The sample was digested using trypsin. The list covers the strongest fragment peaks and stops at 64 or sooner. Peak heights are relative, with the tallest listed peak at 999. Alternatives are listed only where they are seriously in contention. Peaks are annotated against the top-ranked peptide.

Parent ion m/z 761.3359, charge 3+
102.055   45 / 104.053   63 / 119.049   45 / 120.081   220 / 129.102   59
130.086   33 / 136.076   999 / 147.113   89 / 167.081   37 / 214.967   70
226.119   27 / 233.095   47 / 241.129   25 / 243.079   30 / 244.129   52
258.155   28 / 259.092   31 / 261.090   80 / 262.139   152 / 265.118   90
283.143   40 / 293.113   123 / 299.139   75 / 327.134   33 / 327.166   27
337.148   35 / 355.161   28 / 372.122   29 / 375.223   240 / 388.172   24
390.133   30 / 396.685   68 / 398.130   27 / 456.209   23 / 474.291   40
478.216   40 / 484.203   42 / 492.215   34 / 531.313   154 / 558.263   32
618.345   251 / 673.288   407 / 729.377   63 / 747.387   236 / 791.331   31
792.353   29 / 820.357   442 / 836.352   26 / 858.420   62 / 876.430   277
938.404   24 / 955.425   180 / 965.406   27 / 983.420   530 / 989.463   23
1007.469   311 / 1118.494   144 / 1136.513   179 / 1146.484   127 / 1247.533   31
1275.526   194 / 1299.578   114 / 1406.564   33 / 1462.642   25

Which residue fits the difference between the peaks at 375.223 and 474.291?
The peaks are 99.068 apart, matching valine (V) with residue mass 99.068.

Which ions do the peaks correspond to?
mz,ion
147.11,y1
262.14,y2
375.22,y3
474.29,y4
531.31,y5
618.35,y6
747.39,y7
876.43,y8
1007.47,y9
1136.51,y10
1299.58,y11
1462.64,y12
258.16,b2
558.26,b5
673.29,b6
337.15,b6^2
820.36,b7
983.42,b8
492.22,b8^2
1146.48,b9
1275.53,b10
1406.56,b11
129.10,y1-H2O
130.09,y1-NH3
244.13,y2-H2O
729.38,y7-H2O
858.42,y8-H2O
989.46,y9-H2O
1118.49,y10-H2O
241.13,b2-NH3
965.41,b8-H2O
955.43,a8
1247.53,a10
233.10,int(EM-CO)
243.08,int(EM-H2O)
259.09,int(EE)
261.09,int(EM)
265.12,int(YE-CO)
293.11,int(YE)
299.14,int(YY-CO)
327.13,int(YY)
372.12,int(EME-H2O)
390.13,int(EME)
102.06,immonium E
104.05,immonium M
120.08,immonium F
136.08,immonium Y

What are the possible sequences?
TREGNDFYYEMEESGVLDK
Reliability: 0.99
Other candidates: -

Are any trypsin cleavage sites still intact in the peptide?
1, after R2.

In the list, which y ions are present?
y1, y2, y3, y4, y5, y6, y7, y8, y9, y10, y11 and y12.

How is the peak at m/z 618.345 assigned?
m/z 618.345 is assigned as y6, that is, the last 6 residues (SGVLDK), charge 1+.